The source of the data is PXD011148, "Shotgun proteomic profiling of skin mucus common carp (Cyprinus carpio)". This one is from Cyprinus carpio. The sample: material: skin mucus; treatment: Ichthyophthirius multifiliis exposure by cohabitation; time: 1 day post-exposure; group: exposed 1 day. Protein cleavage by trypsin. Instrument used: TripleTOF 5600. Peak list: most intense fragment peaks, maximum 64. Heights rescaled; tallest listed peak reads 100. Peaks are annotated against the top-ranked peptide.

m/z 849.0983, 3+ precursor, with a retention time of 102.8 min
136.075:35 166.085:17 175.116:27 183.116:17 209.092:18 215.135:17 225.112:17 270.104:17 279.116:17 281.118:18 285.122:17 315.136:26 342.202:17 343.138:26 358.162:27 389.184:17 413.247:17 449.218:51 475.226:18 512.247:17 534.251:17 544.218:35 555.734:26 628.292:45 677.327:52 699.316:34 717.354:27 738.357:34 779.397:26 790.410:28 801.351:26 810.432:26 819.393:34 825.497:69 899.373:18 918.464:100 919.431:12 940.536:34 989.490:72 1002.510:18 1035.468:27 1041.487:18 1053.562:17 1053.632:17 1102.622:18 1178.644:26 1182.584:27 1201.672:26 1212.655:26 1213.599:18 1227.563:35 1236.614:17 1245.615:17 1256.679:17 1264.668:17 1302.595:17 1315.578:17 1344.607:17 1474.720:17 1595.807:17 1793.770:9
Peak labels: 225.112 (y4²⁺) | 315.136 (b3) | 342.202 (internal LLD) | 358.162 (internal DIE) | 449.218 (y4) | 628.292 (b6) | 677.327 (y6) | 790.410 (y7) | 918.464 (y9) | 989.490 (y10) | 1201.672 (y12) | 1227.563 (b13-H2O) | 1344.607 (b14)
Candidate: AQDIEAGDGTTSVVVIAGALLDAC(cam)AK [probable, 90%]
Elemental formula: C107H181N29O40S
Error: -0.4 ppm
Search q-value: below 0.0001
Precursor neutral mass: 2544.273 Da
Stretches of unproven order: A1-D3, I4-A6, G7-V14, V15-I16, G18-A19, L21-D22, A23-K26